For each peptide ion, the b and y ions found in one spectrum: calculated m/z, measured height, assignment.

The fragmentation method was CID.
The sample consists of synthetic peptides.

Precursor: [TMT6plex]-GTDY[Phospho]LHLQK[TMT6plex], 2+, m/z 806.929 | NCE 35
(287.192,4) b(1)
(376.276,78) y(1)
(377.742,4) y(4)²⁺
(388.239,3) b(2)
(434.284,2) y(5)²⁺
(498.723,6) b(6)²⁺
(503.266,98) b(3)
(504.334,82) y(2)
(555.265,7) b(7)²⁺
(613.313,1) y(7)²⁺
(617.418,54) y(3)
(619.294,10) b(8)²⁺
(663.836,9) y(8)²⁺
(746.296,32) b(4)
(754.477,71) y(4)
(859.380,26) b(5)
(867.561,20) y(5)
(996.439,41) b(6)
(1109.523,38) b(7)
(1110.591,100) y(6)
(1225.618,10) y(7)
(1237.582,47) b(8)
(1326.666,7) y(8)

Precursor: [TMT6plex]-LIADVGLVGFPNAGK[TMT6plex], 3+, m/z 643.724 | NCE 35
(343.254,6) b(1)
(358.219,59) y(5)²⁺
(376.276,35) y(1)
(431.753,16) y(6)²⁺
(433.297,25) y(2)
(456.338,23) b(2)
(460.264,12) y(7)²⁺
(504.334,9) y(3)
(509.798,8) y(8)²⁺
(527.375,3) b(3)
(566.340,2) y(9)²⁺
(594.851,3) y(10)²⁺
(618.377,10) y(4)
(715.430,100) y(5)
(741.471,2) b(5)
(798.492,8) b(6)
(862.498,7) y(6)
(911.576,15) b(7)
(919.520,20) y(7)
(1010.645,11) b(8)
(1018.588,1) y(8)
(1067.666,15) b(9)
(1214.735,18) b(10)

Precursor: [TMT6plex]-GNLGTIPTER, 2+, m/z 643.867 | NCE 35
(287.192,7) b(1)
(304.162,5) y(2)
(387.211,1) y(7)²⁺
(401.235,18) b(2)
(405.209,2) y(3)
(443.753,2) y(8)²⁺
(500.775,1) y(9)²⁺
(502.262,41) y(4)
(514.319,18) b(3)
(571.340,13) b(4)
(615.346,14) y(5)
(672.388,46) b(5)
(716.394,5) y(6)
(773.415,32) y(7)
(785.472,100) b(6)
(882.525,3) b(7)
(886.499,26) y(8)
(983.572,10) b(8)
(1000.542,11) y(9)
(1112.615,42) b(9)

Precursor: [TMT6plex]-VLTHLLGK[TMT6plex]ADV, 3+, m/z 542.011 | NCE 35
(329.239,4) b(1)
(340.718,100) b(4)²⁺
(397.260,64) b(5)²⁺
(416.260,10) y(6)²⁺
(442.323,19) b(2)
(453.802,21) b(6)²⁺
(472.803,14) y(7)²⁺
(482.313,11) b(7)²⁺
(661.408,7) y(4)
(680.429,39) b(4)
(718.430,67) y(5)
(793.513,6) b(5)
(831.514,49) y(6)
(944.598,7) y(7)

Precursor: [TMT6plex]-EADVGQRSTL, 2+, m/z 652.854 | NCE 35
(331.185,3) y(6)²⁺
(359.213,9) b(1)
(430.250,5) b(2)
(473.751,2) y(9)²⁺
(476.283,2) y(4)
(493.267,10) b(7)²⁺
(536.783,6) b(8)²⁺
(545.277,100) b(3)
(587.307,5) b(9)²⁺
(604.341,10) y(5)
(661.363,5) y(6)
(701.367,5) b(5)
(760.431,84) y(7)
(829.425,8) b(6)
(875.458,4) y(8)
(946.495,9) y(9)

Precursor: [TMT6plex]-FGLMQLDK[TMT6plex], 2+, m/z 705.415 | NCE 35
(376.276,75) y(1)
(377.239,24) b(1)
(434.260,14) b(2)
(491.303,13) y(2)
(547.344,27) b(3)
(604.387,17) y(3)
(678.385,31) b(4)
(732.445,15) y(4)
(806.443,23) b(5)
(863.486,28) y(5)
(919.527,12) b(6)
(976.570,8) y(6)
(1033.591,29) y(7)
(1034.554,100) b(7)

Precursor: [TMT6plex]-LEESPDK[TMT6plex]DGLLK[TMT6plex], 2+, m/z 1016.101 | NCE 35
(343.254,6) b(1)
(376.276,17) y(1)
(472.297,12) b(2)
(489.360,8) y(2)
(566.379,21) y(6)²⁺
(601.339,17) b(3)
(602.444,5) y(3)
(623.892,2) y(7)²⁺
(659.465,100) y(4)
(672.419,9) y(8)²⁺
(686.872,26) b(8)²⁺
(688.371,14) b(4)
(715.935,15) y(9)²⁺
(771.924,11) b(10)²⁺
(774.492,9) y(5)
(780.456,12) y(10)²⁺
(828.466,13) b(11)²⁺
(844.977,6) y(11)²⁺
(900.451,59) b(6)
(1131.750,56) y(6)
(1246.777,2) y(7)
(1257.709,6) b(7)
(1343.830,16) y(8)
(1372.736,96) b(8)
(1429.757,3) b(9)
(1430.862,16) y(9)
(1542.842,7) b(10)
(1559.905,4) y(10)
(1655.926,11) b(11)
(1688.947,4) y(11)

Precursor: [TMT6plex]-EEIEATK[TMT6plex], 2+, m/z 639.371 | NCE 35
(359.213,45) b(1)
(376.276,52) y(1)
(460.269,15) y(6)²⁺
(477.323,43) y(2)
(488.255,100) b(2)
(548.361,94) y(3)
(601.339,61) b(3)
(677.403,88) y(4)
(730.382,100) b(4)
(790.487,85) y(5)
(801.419,40) b(5)
(902.467,39) b(6)
(919.530,54) y(6)

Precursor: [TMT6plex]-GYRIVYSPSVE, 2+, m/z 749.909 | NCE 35
(247.129,5) y(2)
(287.192,1) b(1)
(334.161,2) y(3)
(409.758,2) b(5)²⁺
(431.214,15) y(4)
(450.255,2) b(2)
(491.290,7) b(6)²⁺
(518.246,5) y(5)
(534.806,19) b(7)²⁺
(583.332,11) b(8)²⁺
(606.356,6) b(3)
(626.848,100) b(9)²⁺
(676.382,88) b(10)²⁺
(681.309,1) y(6)
(719.440,21) b(4)
(818.509,12) b(5)
(893.461,1) y(8)
(981.572,17) b(6)
(1049.563,1) y(9)
(1068.604,26) b(7)
(1165.657,1) b(8)
(1212.626,2) y(10)
(1252.689,11) b(9)
(1351.757,1) b(10)

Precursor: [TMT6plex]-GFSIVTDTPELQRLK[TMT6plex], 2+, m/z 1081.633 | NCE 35
(376.276,6) y(1)
(434.260,7) b(2)
(489.360,4) y(2)
(521.292,14) b(3)
(556.853,1) y(7)²⁺
(607.377,14) y(8)²⁺
(634.376,17) b(4)
(645.461,4) y(3)
(715.414,1) y(10)²⁺
(733.445,20) b(5)
(764.948,2) y(11)²⁺
(773.519,4) y(4)
(834.492,7) b(6)
(837.457,8) b(13)²⁺
(865.006,3) y(13)²⁺
(886.604,14) y(5)
(893.999,5) b(14)²⁺
(938.541,5) y(14)²⁺
(949.519,100) b(7)
(1015.646,5) y(6)
(1050.567,34) b(8)
(1112.699,21) y(7)
(1213.747,85) y(8)
(1276.662,8) b(10)
(1328.774,7) y(9)
(1389.746,3) b(11)
(1429.821,16) y(10)
(1517.805,3) b(12)
(1528.890,12) y(11)
(1641.974,2) y(12)
(1673.906,2) b(13)
(1729.006,5) y(13)
(1786.990,2) b(14)

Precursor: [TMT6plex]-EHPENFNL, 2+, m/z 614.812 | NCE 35
(246.145,2) y(2)
(359.213,2) b(1)
(361.687,2) b(4)²⁺
(393.213,2) y(3)
(418.709,10) b(5)²⁺
(492.243,17) b(6)²⁺
(496.272,27) b(2)
(507.256,2) y(4)
(549.264,100) b(7)²⁺
(593.324,9) b(3)
(722.367,9) b(4)
(733.352,13) y(6)
(836.410,5) b(5)
(983.478,4) b(6)